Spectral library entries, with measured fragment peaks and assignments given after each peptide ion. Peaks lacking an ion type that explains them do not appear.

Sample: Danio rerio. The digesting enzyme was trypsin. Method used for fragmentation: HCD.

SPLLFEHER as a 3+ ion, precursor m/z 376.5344
120.081; 344 <imm(F)>
157.098; 384 <a2>
175.119; 217 <y1>
183.150; 406 <int. PL-CO>
185.093; 129 <b2>
199.181; 390 <int. LL-CO>
211.145; 169 <int. PL>
221.114; 140 <y3^2+>
227.176; 133 <int. LL>
233.165; 170 <int. LF-CO>
249.124; 43 <int. FE-CO>
261.161; 70 <int. LF>
276.631; 52 <y4-H2O^2+>
277.118; 34 <int. FE>
285.636; 33 <y4^2+>
298.177; 30 <b3>
304.162; 161 <y2>
324.229; 53 <int. PLL>
347.523; 336 <y8^3+>
359.170; 308 <y5^2+>
415.712; 389 <y6^2+>
424.195; 40 <y3-NH3>
441.221; 379 <y3>
472.254; 180 <y7^2+>
552.253; 56 <y4-H2O>
570.264; 476 <y4>
700.307; 49 <y5-NH3>
717.333; 999 <y5>
830.417; 365 <y6>
943.502; 89 <y7>
Probability: 99%

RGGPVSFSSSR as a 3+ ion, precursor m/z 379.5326
120.081; 905 <imm(F)>
158.093; 64 <y1-NH3>
175.119; 177 <y1>
184.606; 45 <b4^2+>
207.113; 216 <int. SF-CO>
235.108; 47 <int. SF>
243.157; 59 <a3>
245.125; 71 <y2-NH3>
262.152; 49 <y2>
271.152; 999 <b3>
277.656; 29 <b6^2+>
332.157; 28 <y3-NH3>
349.184; 183 <y3>
368.205; 94 <b4>
418.206; 67 <y4-H2O>
419.187; 34 <y4-NH3>
436.216; 691 <y4>
439.278; 349 <a5>
467.273; 304 <b5>
526.311; 144 <a6>
536.295; 230 <b6-H2O>
554.306; 272 <b6>
565.274; 67 <y5-H2O>
583.285; 262 <y5>
652.307; 135 <y6-H2O>
670.317; 349 <y6>
Probability: 99%

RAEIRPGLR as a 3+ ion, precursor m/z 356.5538
112.087; 350 <imm(R-NH3)>
158.093; 135 <y1-NH3>
175.120; 602 <y1>
221.643; 276 <y4^2+>
228.146; 129 <b2>
313.691; 411 <b5^2+>
329.194; 285 <a3>
340.163; 91 <b3-NH3>
345.225; 125 <y3>
350.878; 419 <precursor-NH3^3+>
390.728; 211 <b7^2+>
425.254; 160 <y4-NH3>
442.278; 999 <y4>
456.276; 622 <y8^2+>
470.273; 200 <b4>
581.355; 137 <y5-NH3>
609.347; 109 <b5-NH3>
Probability: 99%

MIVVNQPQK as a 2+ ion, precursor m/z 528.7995
129.103; 65 <y1-H2O>
130.087; 28 <y1-NH3>
147.113; 55 <y1>
171.150; 55 <int. VV-CO>
185.165; 43 <int. IV-CO>
199.145; 36 <int. VV>
213.160; 25 <int. IV>
217.138; 999 <a2>
226.119; 101 <int. QP>
243.110; 49 <int. NQ>
245.132; 306 <b2>
313.188; 27 <int. VVN>
342.178; 27 <int. VNQ>
344.201; 49 <b3>
354.215; 24 <y3-H2O>
372.225; 464 <y3>
441.246; 33 <int. VVNQ>
482.274; 30 <y4-H2O>
483.257; 67 <y4-NH3>
500.285; 29 <y4>
597.301; 33 <y5-NH3>
614.327; 161 <y5>
696.371; 25 <y6-NH3>
713.395; 266 <y6>
795.437; 38 <y7-NH3>
812.464; 490 <y7>
925.549; 65 <y8>
Probability: 99%

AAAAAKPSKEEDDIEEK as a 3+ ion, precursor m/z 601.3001
200.140; 488 <int. AK>
214.119; 677 <b3>
257.162; 121 <a4>
258.146; 338 <y2-H2O>
276.156; 337 <y2>
285.157; 257 <b4>
313.188; 155 <int. KPS>
356.194; 93 <b5>
387.188; 115 <y3-H2O>
405.199; 145 <y3>
518.283; 170 <y4>
530.262; 122 <y14^3+>
553.942; 360 <y15^3+>
577.621; 283 <y16^3+>
633.312; 186 <y5>
642.809; 74 <b13^2+>
659.806; 765 <y11^2+>
723.853; 329 <y12^2+>
748.340; 197 <y6>
759.373; 248 <y13^2+>
794.891; 497 <y14^2+>
830.410; 628 <y15^2+>
865.927; 126 <y16^2+>
877.380; 246 <y7>
1006.424; 240 <y8>
1134.520; 92 <y9>
1221.548; 110 <y10>
1300.595; 142 <y11-H2O>
1318.605; 999 <y11>
Probability: 99%